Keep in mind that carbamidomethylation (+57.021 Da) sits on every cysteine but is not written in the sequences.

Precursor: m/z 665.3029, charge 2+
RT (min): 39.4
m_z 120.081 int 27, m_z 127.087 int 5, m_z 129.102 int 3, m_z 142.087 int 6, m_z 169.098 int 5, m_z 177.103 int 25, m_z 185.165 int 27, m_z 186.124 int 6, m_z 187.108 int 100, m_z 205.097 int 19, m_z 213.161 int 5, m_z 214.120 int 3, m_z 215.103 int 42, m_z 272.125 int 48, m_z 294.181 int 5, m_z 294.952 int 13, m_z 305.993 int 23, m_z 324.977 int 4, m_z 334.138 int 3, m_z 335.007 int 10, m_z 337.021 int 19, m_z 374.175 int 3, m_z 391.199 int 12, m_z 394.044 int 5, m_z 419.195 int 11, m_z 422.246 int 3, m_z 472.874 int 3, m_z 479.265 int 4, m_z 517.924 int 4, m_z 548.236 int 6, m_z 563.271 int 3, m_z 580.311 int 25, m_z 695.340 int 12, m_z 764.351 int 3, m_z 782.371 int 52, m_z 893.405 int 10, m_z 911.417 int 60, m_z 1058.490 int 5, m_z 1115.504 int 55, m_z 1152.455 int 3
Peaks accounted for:
ion	m/z
y2 +FK	294.181
y4 +GA	422.246
y5 +G	479.265
y6 +T	580.311
y7 +D	695.340
y8 +S	782.371
y9 +E	911.417
y10 +F	1058.490
y11 +G	1115.504
b2 +N(deam)V	215.103
b3 +G	272.125
b4 +F	419.195
b5 +E	548.236
y1-H2O	129.102
y8-H2O	764.351
y9-H2O	893.405
a2	187.108
a4	391.199
int GF-CO	177.103
int GF	205.097
int GFE	334.138
immonium F	120.081
Shortlist: {"N(deam)VGFESDTGGAFK": "99%"}
Formula: C58H84N14O22 | Monoisotopic mass: 1328.5885 Da | Error: +2.1 ppm | Bond coverage: 9 of 12

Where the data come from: The sample under study is from Homo sapiens. Peptides were generated by digestion with trypsin. Fragmentation used: HCD.